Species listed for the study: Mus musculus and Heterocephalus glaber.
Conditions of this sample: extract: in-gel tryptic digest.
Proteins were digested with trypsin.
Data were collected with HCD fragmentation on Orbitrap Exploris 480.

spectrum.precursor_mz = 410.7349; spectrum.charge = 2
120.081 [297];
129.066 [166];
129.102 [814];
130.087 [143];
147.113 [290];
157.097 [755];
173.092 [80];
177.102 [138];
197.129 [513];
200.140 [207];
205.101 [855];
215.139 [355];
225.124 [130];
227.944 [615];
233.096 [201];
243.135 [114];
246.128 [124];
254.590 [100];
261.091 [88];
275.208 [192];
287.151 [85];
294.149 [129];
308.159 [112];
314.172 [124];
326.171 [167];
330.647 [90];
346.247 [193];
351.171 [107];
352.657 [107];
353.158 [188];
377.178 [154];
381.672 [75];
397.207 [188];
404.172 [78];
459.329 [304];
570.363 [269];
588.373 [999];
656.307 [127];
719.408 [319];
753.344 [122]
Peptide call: TMELAKK, 99%
Modified residues: none | Calculated monoisotopic mass: 819.4524 Da | Order not shown by the fragments: none
Peaks accounted for: 147.11: y1; 275.21: y2; 346.25: y3; 459.33: y4; 588.37: y5; 719.41: y6; 233.10: b2; 129.10: y1-18; 130.09: y1-17; 570.36: y5-18; 205.10: a2; 314.17: ELA internal